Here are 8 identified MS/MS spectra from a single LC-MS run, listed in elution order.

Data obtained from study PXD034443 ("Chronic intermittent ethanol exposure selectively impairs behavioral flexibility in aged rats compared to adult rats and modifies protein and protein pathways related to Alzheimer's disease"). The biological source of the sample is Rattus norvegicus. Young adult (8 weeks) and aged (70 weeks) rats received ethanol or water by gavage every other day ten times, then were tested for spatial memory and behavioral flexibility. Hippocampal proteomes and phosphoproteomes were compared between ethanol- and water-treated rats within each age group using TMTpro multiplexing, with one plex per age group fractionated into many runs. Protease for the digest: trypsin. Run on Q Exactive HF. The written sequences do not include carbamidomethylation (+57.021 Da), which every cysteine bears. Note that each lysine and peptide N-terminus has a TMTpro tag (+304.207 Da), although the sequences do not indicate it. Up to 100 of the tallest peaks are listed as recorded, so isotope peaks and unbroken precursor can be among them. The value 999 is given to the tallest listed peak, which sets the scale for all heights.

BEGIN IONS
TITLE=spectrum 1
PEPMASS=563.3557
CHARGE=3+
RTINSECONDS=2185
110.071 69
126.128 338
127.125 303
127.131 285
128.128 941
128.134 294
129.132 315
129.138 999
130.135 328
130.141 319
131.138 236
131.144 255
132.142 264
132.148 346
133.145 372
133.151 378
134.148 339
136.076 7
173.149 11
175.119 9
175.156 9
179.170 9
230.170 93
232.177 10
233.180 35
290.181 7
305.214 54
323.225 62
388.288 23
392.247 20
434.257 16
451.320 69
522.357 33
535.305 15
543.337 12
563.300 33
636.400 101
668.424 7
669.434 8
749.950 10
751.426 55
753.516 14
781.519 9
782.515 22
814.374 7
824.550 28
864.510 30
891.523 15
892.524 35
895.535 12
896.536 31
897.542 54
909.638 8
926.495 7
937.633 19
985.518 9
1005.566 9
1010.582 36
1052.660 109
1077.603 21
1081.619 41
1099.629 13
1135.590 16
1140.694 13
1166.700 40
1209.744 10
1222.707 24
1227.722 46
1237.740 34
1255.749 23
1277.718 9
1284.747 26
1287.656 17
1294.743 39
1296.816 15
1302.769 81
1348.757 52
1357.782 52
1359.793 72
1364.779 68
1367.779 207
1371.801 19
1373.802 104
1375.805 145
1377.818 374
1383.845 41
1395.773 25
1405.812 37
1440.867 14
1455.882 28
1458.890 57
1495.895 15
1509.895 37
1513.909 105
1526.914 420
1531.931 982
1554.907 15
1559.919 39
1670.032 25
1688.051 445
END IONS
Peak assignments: 451.32 -> y1; 522.36 -> y2; 636.40 -> y3; 751.43 -> y4; 864.51 -> y5; 1296.82 -> y6; 392.25 -> b1; 824.55 -> b2; 937.63 -> b3; 1052.66 -> b4; 1166.70 -> b5; 1237.74 -> b6; 909.64 -> a3; 1209.74 -> a6; 1688.05 -> prec; 305.21 -> whole tag; 126.13 -> tag reporter; 127.13 -> tag reporter; 127.13 -> tag reporter; 128.13 -> tag reporter; 128.13 -> tag reporter; 129.13 -> tag reporter; 129.14 -> tag reporter; 130.14 -> tag reporter; 130.14 -> tag reporter; 131.14 -> tag reporter; 131.14 -> tag reporter; 132.14 -> tag reporter; 132.15 -> tag reporter; 133.15 -> tag reporter; 133.15 -> tag reporter; 134.15 -> tag reporter
Peptide call: SKIDNAK 90%
Intensity explained: 65% | Residues the ladder does not order: none

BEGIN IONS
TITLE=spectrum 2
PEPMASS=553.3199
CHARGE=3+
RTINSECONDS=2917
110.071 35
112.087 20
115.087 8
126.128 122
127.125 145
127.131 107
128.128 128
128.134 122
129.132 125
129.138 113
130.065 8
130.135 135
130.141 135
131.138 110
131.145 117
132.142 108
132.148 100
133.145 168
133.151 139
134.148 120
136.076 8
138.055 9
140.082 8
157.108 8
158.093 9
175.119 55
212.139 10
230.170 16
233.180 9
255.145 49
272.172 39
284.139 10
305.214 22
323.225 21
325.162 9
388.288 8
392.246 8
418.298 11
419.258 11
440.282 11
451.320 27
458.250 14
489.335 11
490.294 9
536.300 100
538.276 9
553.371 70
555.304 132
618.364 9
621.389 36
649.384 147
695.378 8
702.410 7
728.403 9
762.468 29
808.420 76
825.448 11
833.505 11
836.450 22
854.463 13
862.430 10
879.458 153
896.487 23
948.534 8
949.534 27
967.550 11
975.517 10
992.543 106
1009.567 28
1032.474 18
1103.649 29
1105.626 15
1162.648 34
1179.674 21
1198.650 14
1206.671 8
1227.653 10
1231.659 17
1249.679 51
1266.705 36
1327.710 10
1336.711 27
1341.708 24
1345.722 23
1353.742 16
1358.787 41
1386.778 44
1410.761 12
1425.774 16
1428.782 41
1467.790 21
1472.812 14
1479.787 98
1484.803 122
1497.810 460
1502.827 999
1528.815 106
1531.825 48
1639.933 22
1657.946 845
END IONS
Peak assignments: 175.12 -> y1; 272.17 -> y2; 458.25 -> y3; 555.30 -> y4; 825.45 -> y6; 896.49 -> y7; 1009.57 -> y8; 1179.67 -> y10; 1266.71 -> y11; 392.25 -> b1; 536.30 -> b3; 649.38 -> b4; 762.47 -> b5; 833.51 -> b6; 1103.65 -> b8; 1386.78 -> b10; 157.11 -> y1-H2O; 158.09 -> y1-NH3; 255.15 -> y2-NH3; 538.28 -> y4-NH3; 808.42 -> y6-NH3; 879.46 -> y7-NH3; 992.54 -> y8-NH3; 1105.63 -> y9-NH3; 1162.65 -> y10-NH3; 1249.68 -> y11-NH3; 621.39 -> a4; 1358.79 -> a10; 1657.95 -> prec; 112.09 -> imm(R-NH3); 305.21 -> whole tag; 126.13 -> tag reporter; 127.13 -> tag reporter; 127.13 -> tag reporter; 128.13 -> tag reporter; 128.13 -> tag reporter; 129.13 -> tag reporter; 129.14 -> tag reporter; 130.14 -> tag reporter; 130.14 -> tag reporter; 131.14 -> tag reporter; 131.15 -> tag reporter; 132.14 -> tag reporter; 132.15 -> tag reporter; 133.15 -> tag reporter; 133.15 -> tag reporter; 134.15 -> tag reporter
Peptide call: SSGIIANRPWPR 99%
Intensity explained: 62% | Residues the ladder does not order: N7-R8

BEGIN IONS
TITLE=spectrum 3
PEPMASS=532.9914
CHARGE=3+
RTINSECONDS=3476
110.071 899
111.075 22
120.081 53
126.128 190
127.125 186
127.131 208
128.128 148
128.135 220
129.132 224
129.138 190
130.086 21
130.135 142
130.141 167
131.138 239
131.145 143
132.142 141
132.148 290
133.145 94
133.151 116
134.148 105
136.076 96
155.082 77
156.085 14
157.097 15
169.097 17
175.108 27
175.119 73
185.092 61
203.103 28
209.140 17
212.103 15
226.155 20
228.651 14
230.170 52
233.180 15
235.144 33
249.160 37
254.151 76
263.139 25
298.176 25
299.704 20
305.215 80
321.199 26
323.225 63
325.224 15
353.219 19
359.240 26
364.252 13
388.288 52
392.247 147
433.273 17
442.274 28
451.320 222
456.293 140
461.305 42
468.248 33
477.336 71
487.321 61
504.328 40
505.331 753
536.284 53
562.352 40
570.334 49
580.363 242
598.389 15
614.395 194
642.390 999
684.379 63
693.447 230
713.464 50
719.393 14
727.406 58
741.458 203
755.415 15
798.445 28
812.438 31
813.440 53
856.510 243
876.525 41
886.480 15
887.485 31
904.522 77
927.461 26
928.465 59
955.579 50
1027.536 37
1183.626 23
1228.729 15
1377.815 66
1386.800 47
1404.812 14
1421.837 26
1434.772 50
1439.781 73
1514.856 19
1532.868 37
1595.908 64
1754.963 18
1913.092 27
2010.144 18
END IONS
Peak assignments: 451.32 -> y1; 580.36 -> y2; 693.45 -> y3; 856.51 -> y4; 955.58 -> y5; 392.25 -> b1; 505.33 -> b2; 642.39 -> b3; 741.46 -> b4; 904.52 -> b5; 562.35 -> y2-H2O; 487.32 -> b2-H2O; 364.25 -> a1; 477.34 -> a2; 614.40 -> a3; 713.46 -> a4; 876.53 -> a5; 235.14 -> int VY-CO; 263.14 -> int VY; 110.07 -> imm(H); 136.08 -> imm(Y); 305.22 -> whole tag; 126.13 -> tag reporter; 127.13 -> tag reporter; 127.13 -> tag reporter; 128.13 -> tag reporter; 128.14 -> tag reporter; 129.13 -> tag reporter; 129.14 -> tag reporter; 130.14 -> tag reporter; 130.14 -> tag reporter; 131.14 -> tag reporter; 131.15 -> tag reporter; 132.14 -> tag reporter; 132.15 -> tag reporter; 133.15 -> tag reporter; 133.15 -> tag reporter; 134.15 -> tag reporter; 111.08 -> imm(H) 13C
Peptide call: SLHVYLEK 99%
Intensity explained: 77% | Residues the ladder does not order: none

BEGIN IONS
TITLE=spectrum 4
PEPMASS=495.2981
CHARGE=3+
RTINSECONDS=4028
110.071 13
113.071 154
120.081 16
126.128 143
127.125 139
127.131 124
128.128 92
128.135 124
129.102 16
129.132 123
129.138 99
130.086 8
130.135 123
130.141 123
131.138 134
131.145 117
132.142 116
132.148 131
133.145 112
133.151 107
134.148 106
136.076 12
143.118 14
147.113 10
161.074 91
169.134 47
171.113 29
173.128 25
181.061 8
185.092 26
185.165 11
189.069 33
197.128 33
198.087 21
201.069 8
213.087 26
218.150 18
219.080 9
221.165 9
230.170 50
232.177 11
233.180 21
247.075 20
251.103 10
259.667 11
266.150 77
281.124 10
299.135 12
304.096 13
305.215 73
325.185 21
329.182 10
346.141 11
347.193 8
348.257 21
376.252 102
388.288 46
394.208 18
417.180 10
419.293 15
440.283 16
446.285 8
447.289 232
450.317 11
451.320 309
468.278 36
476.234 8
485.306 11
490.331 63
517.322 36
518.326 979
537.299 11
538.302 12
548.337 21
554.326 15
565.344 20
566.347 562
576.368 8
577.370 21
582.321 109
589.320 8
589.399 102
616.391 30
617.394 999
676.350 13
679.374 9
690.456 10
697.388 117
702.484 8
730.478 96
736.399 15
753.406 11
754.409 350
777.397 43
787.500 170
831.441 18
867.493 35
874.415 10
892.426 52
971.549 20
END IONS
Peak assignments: 451.32 -> y1; 566.35 -> y2; 697.39 -> y3; 754.41 -> y4; 867.49 -> y5; 376.25 -> b1; 447.29 -> b2; 518.33 -> b3; 617.39 -> b4; 730.48 -> b5; 787.50 -> b6; 548.34 -> y2-H2O; 679.37 -> y3-H2O; 736.40 -> y4-H2O; 348.26 -> a1; 419.29 -> a2; 490.33 -> a3; 589.40 -> a4; 702.48 -> a5; 143.12 -> int AV-CO; 161.07 -> int GM-CO; 171.11 -> int AV; 189.07 -> int GM; 219.08 -> int MD-CO; 247.08 -> int MD; 304.10 -> int GMD; 417.18 -> int LGMD; 305.22 -> whole tag; 126.13 -> tag reporter; 127.13 -> tag reporter; 127.13 -> tag reporter; 128.13 -> tag reporter; 128.14 -> tag reporter; 129.13 -> tag reporter; 129.14 -> tag reporter; 130.14 -> tag reporter; 130.14 -> tag reporter; 131.14 -> tag reporter; 131.15 -> tag reporter; 132.14 -> tag reporter; 132.15 -> tag reporter; 133.15 -> tag reporter; 133.15 -> tag reporter; 134.15 -> tag reporter
Peptide call: AAAVLGMDK 99%
Intensity explained: 83% | Residues the ladder does not order: none

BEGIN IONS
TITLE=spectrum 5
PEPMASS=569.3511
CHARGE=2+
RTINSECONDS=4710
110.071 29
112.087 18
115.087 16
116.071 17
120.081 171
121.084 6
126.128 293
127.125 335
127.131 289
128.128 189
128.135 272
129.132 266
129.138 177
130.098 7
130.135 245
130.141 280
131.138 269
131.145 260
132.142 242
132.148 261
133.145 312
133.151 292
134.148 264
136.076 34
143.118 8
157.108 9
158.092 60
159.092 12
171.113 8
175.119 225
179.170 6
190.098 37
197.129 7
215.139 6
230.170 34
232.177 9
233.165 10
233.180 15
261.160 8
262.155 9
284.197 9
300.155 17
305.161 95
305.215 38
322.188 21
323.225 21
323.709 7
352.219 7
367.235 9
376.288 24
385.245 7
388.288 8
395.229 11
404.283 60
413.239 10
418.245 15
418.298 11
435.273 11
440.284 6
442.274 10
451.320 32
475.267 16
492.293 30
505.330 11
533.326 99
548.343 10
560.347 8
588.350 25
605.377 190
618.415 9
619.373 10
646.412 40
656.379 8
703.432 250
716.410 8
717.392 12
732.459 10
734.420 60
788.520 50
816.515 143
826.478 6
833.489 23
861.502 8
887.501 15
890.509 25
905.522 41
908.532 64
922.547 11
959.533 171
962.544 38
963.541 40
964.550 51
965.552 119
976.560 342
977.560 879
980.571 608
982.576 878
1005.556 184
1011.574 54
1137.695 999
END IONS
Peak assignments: 175.12 -> y1; 322.19 -> y2; 435.27 -> y3; 492.29 -> y4; 605.38 -> y5; 734.42 -> y6; 404.28 -> b1; 533.33 -> b2; 646.41 -> b3; 703.43 -> b4; 816.52 -> b5; 157.11 -> y1-H2O; 158.09 -> y1-NH3; 305.16 -> y2-NH3; 418.25 -> y3-NH3; 475.27 -> y4-NH3; 588.35 -> y5-NH3; 716.41 -> y6-H2O; 717.39 -> y6-NH3; 376.29 -> a1; 505.33 -> a2; 618.42 -> a3; 788.52 -> a5; 560.35 -> prec-H2O^2; 1137.70 -> prec; 284.20 -> int LGL; 300.16 -> int ELG; 413.24 -> int ELGL; 112.09 -> imm(R-NH3); 120.08 -> imm(F); 305.22 -> whole tag; 126.13 -> tag reporter; 127.13 -> tag reporter; 127.13 -> tag reporter; 128.13 -> tag reporter; 128.14 -> tag reporter; 129.13 -> tag reporter; 129.14 -> tag reporter; 130.14 -> tag reporter; 130.14 -> tag reporter; 131.14 -> tag reporter; 131.15 -> tag reporter; 132.14 -> tag reporter; 132.15 -> tag reporter; 133.15 -> tag reporter; 133.15 -> tag reporter; 134.15 -> tag reporter; 121.08 -> imm(F) 13C
Peptide call: VELGLFR 99%
Intensity explained: 64% | Residues the ladder does not order: none

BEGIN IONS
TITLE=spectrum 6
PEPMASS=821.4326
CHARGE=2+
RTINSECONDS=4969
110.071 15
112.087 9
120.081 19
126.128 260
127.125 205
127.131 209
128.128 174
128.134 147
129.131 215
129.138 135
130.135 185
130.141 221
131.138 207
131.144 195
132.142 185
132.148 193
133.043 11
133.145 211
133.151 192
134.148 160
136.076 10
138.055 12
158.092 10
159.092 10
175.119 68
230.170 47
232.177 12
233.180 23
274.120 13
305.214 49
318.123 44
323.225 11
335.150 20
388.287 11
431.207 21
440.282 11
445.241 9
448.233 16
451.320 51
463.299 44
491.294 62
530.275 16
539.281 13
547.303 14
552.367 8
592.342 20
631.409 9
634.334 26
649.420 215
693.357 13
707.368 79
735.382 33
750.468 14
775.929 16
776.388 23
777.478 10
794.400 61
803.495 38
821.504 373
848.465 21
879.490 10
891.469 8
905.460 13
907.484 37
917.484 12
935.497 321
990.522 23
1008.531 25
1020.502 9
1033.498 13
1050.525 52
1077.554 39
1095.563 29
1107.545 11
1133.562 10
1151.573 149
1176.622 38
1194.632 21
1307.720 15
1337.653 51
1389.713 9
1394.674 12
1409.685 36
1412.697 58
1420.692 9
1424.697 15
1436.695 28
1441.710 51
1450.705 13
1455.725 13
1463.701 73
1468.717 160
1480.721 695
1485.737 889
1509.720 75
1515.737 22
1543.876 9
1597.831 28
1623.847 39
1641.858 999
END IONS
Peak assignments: 175.12 -> y1; 335.15 -> y2; 448.23 -> y3; 547.30 -> y4; 634.33 -> y5; 735.38 -> y6; 848.47 -> y7; 935.50 -> y8; 1050.53 -> y9; 1151.57 -> y10; 491.29 -> b1; 592.34 -> b2; 707.37 -> b3; 794.40 -> b4; 907.48 -> b5; 1008.53 -> b6; 1095.56 -> b7; 1194.63 -> b8; 1307.72 -> b9; 158.09 -> y1-NH3; 318.12 -> y2-NH3; 431.21 -> y3-NH3; 530.28 -> y4-NH3; 917.48 -> y8-H2O; 1033.50 -> y9-NH3; 1133.56 -> y10-H2O; 776.39 -> b4-H2O; 990.52 -> b6-H2O; 1077.55 -> b7-H2O; 1176.62 -> b8-H2O; 463.30 -> a1; 879.49 -> a5; 1641.86 -> prec; 112.09 -> imm(R-NH3); 133.04 -> imm(C(cam)); 159.09 -> imm(W); 305.21 -> whole tag; 126.13 -> tag reporter; 127.13 -> tag reporter; 127.13 -> tag reporter; 128.13 -> tag reporter; 128.13 -> tag reporter; 129.13 -> tag reporter; 129.14 -> tag reporter; 130.14 -> tag reporter; 130.14 -> tag reporter; 131.14 -> tag reporter; 131.14 -> tag reporter; 132.14 -> tag reporter; 132.15 -> tag reporter; 133.15 -> tag reporter; 133.15 -> tag reporter; 134.15 -> tag reporter
Peptide call: WTDSITSVICR 99%
Intensity explained: 63% | Residues the ladder does not order: none

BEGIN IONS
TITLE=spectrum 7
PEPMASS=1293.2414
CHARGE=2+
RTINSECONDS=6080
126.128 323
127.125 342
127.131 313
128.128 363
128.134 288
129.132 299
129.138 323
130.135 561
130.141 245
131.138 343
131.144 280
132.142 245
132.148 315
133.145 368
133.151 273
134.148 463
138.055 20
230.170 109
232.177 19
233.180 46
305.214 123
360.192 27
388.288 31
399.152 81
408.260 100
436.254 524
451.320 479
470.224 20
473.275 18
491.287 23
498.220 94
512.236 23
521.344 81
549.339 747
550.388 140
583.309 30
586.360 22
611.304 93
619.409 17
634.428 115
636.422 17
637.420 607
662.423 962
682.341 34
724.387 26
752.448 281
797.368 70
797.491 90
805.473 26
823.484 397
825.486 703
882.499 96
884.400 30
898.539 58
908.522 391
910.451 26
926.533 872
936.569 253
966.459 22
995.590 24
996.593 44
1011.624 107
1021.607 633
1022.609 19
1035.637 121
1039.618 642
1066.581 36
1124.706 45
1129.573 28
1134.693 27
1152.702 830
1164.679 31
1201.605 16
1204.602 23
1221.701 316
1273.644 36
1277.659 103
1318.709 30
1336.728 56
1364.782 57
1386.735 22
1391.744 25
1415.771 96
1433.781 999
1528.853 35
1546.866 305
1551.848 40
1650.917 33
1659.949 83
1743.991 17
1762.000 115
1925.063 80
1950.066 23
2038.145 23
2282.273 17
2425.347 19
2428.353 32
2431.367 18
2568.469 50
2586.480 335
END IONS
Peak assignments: 451.32 -> y1; 550.39 -> y2; 637.42 -> y3; 752.45 -> y4; 823.48 -> y5; 936.57 -> y6; 1035.64 -> y7; 1164.68 -> y8; 1221.70 -> y9; 1336.73 -> y10; 1433.78 -> y11; 1546.87 -> y12; 1659.95 -> y13; 436.25 -> b1; 549.34 -> b2; 662.42 -> b3; 825.49 -> b4; 926.53 -> b5; 1039.62 -> b6; 1152.70 -> b7; 1364.78 -> b9; 619.41 -> y3-H2O; 805.47 -> y5-H2O; 1318.71 -> y10-H2O; 1415.77 -> y11-H2O; 1528.85 -> y12-H2O; 908.52 -> b5-H2O; 1021.61 -> b6-H2O; 1134.69 -> b7-H2O; 408.26 -> a1; 521.34 -> a2; 634.43 -> a3; 797.49 -> a4; 898.54 -> a5; 1011.62 -> a6; 1124.71 -> a7; 399.15 -> int PDGE; 491.29 -> int LIYT; 498.22 -> int PDGEV; 611.30 -> int PDGEVI; 305.21 -> whole tag; 126.13 -> tag reporter; 127.13 -> tag reporter; 127.13 -> tag reporter; 128.13 -> tag reporter; 128.13 -> tag reporter; 129.13 -> tag reporter; 129.14 -> tag reporter; 130.14 -> tag reporter; 130.14 -> tag reporter; 131.14 -> tag reporter; 131.14 -> tag reporter; 132.14 -> tag reporter; 132.15 -> tag reporter; 133.15 -> tag reporter; 133.15 -> tag reporter; 134.15 -> tag reporter; 1022.61 -> b6-H2O 13C
Peptide call: MLIYTILPDGEVIADSVK 99%
Intensity explained: 90% | Residues the ladder does not order: none

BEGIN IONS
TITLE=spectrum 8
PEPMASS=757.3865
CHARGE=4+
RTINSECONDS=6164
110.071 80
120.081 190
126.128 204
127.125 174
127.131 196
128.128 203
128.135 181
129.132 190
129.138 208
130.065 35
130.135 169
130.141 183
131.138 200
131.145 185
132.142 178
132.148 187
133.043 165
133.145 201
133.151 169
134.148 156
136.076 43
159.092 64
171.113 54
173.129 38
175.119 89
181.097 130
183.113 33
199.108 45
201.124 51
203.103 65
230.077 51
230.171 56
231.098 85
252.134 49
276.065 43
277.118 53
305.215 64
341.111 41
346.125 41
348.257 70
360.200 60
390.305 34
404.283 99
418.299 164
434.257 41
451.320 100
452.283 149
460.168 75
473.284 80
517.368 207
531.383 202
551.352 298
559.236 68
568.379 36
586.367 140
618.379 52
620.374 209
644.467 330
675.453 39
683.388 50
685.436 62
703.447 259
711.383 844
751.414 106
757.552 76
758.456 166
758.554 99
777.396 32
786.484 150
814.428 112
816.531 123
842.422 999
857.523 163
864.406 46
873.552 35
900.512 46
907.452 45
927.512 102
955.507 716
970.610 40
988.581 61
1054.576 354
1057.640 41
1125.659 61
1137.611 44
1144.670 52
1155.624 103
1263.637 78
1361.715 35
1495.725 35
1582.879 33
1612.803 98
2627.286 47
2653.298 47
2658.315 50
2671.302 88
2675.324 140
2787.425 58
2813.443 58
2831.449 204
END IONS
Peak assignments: 175.12 -> y1; 360.20 -> y3; 473.28 -> y4; 586.37 -> y5; 685.44 -> y6; 786.48 -> y7; 857.52 -> y8; 970.61 -> y9; 1057.64 -> y10; 1144.67 -> y11; 1361.72 -> y13; 404.28 -> b1; 517.37 -> b2; 703.45 -> b3; 816.53 -> b4; 873.55 -> b5; 988.58 -> b6; 1263.64 -> b8; 675.45 -> a3; 133.04 -> imm(C(cam)); 159.09 -> imm(W); 305.22 -> whole tag; 126.13 -> tag reporter; 127.13 -> tag reporter; 127.13 -> tag reporter; 128.13 -> tag reporter; 128.14 -> tag reporter; 129.13 -> tag reporter; 129.14 -> tag reporter; 130.14 -> tag reporter; 130.14 -> tag reporter; 131.14 -> tag reporter; 131.15 -> tag reporter; 132.14 -> tag reporter; 132.15 -> tag reporter; 133.15 -> tag reporter; 133.15 -> tag reporter; 134.15 -> tag reporter
Peptide call: VLWLGDCDVTDSGCSSLATVLLANR 99%
Intensity explained: 39% | Residues the ladder does not order: C7-D8, V9-S12, G13-C14, A23-N24